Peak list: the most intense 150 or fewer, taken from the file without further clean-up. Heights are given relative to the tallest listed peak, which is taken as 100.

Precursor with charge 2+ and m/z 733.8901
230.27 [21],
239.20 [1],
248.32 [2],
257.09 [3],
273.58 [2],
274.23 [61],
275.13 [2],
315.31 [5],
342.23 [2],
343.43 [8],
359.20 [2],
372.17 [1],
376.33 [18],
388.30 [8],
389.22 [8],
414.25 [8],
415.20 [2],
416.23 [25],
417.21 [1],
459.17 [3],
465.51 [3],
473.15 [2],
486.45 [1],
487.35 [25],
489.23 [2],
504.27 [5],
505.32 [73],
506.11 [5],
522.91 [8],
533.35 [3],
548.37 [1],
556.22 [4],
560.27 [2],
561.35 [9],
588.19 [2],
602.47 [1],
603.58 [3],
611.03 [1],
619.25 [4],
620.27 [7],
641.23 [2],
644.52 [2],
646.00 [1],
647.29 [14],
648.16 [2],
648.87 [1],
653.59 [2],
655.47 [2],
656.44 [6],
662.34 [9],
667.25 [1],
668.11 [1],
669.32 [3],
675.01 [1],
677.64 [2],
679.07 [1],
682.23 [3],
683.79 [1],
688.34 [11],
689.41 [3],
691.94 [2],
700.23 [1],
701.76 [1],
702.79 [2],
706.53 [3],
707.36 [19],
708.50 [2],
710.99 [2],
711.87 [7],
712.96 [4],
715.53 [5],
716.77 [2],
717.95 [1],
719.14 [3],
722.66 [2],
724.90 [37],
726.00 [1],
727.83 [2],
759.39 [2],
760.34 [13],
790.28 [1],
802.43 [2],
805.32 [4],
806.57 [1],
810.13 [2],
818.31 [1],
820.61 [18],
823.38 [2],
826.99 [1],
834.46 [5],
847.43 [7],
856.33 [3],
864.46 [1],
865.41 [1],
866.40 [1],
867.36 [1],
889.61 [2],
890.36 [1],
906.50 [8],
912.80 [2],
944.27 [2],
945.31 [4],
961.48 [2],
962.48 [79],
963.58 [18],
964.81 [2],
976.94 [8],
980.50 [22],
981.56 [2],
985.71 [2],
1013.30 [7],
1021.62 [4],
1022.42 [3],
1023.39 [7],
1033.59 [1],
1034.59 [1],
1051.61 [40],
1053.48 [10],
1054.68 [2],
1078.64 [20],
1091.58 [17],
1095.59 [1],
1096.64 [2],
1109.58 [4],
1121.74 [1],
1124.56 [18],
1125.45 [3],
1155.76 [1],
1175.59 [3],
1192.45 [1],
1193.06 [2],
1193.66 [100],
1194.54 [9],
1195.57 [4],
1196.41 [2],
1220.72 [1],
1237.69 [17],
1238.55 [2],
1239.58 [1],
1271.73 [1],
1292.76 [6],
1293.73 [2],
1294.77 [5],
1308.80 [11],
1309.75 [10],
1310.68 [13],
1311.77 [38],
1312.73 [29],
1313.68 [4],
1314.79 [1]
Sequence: (tmt)-WAC(cam)LSDEK(tmt), probability 0.99
Modifications: a TMT 6/10/11-plex tag on the N-terminus, carbamidomethylation on C3 and a TMT 6/10/11-plex tag on K8
Elemental formula: C59[13C]8H105N13[15N]2O19S
Precursor error: +1.1 ppm
Intensity explained: 40%
Backbone bonds with an ion: 7 of 7
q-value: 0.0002
Neutral mass: 1465.766 Da
Identified fragments:
376.33	y1
388.30	a1
416.23	b1
417.21	b1 13C
487.35	b2
505.32	y2
619.25	a3
620.27	y3
647.29	b3
648.16	b3 13C
707.36	y4
708.50	y4 13C
724.90	parent-H2O++
760.34	b4
802.43	y5-H2O
820.61	y5
847.43	b5
962.48	b6
963.58	b6 13C
980.50	y6
981.56	y6 13C
1051.61	y7
1091.58	b7

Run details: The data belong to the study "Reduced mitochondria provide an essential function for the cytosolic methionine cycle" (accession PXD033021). The analysed material came from Paratrimastix pyriformis. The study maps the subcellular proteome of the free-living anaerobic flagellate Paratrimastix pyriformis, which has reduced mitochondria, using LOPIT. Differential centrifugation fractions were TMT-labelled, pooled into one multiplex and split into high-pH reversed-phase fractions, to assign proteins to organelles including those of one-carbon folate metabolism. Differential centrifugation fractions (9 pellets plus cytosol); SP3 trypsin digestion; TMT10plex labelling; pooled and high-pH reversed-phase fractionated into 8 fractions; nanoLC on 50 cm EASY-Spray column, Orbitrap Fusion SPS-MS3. The sample: material: cells; tmt channels: differential centrifugation subcellular fractions (LOPIT). Digestion: trypsin. Mass spectrometer: Orbitrap Fusion. Fragmentation method: CID. Low-resolution MS/MS; allow 0.5 m/z on fragment masses.